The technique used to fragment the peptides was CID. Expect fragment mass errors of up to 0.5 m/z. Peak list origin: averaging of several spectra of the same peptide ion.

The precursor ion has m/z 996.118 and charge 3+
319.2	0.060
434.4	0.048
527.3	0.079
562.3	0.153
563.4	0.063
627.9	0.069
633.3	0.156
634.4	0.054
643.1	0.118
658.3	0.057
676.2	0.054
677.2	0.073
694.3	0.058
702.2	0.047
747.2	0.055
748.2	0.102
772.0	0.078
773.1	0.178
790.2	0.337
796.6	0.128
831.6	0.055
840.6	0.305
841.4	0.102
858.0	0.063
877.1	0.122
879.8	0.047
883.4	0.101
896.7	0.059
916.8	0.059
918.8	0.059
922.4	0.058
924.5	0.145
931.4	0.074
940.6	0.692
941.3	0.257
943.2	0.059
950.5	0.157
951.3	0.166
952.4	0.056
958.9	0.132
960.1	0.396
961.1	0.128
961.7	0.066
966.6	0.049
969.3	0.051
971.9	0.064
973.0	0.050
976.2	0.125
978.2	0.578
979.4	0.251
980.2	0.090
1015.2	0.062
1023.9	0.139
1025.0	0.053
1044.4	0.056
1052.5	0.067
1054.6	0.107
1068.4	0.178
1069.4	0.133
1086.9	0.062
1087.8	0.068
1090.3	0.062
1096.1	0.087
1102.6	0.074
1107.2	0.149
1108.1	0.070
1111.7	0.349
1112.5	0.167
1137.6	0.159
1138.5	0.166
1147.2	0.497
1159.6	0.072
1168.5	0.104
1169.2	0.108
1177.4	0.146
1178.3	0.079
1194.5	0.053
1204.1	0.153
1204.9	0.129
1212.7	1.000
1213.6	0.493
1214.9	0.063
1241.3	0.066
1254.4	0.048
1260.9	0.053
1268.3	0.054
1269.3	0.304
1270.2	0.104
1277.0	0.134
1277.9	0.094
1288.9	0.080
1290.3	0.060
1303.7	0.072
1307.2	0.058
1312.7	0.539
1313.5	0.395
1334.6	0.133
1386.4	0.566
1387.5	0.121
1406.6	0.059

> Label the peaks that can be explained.
319.2: y3 +GSR
434.4: y4 +D
562.3: y6 +GA
633.3: y7 +A
796.6: y8 +Y
883.4: y9 +S
1068.4: y12 +GAG
772.0: y17^2
840.6: y18^2 +H
1054.6: y22^2
1111.7: y23^2 +N
1147.2: y24^2 +A
1212.7: y25^2 +M
1269.3: y26^2 +L
1312.7: y27^2 +S
1386.4: y28^2 +F
924.5: y28^3
694.3: b6
1194.5: b11
960.1: b18^2
1023.9: b20^2 +GA
1052.5: b21^2 +G
1096.1: b22^2 +S
1277.0: b26^2
1334.6: b27^2 +D
1406.6: b29^2 +GS
922.4: y10-18
1168.5: b23-18^2
950.5: a9
940.6: y20^2 or y10
1177.4: b23^2 or b11-17
634.4: y7 13C
1069.4: y12 13C

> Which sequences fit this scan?
NTFSLMANVESIHGGSSWGAGSYAGADGSR
Match probability: 99%
Competing matches: none found

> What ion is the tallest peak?
The ion y25^2 accounts for m/z 1212.7: the last 25 residues (MANVESIHGGSSWGAGSYAGADGSR), charge 2+.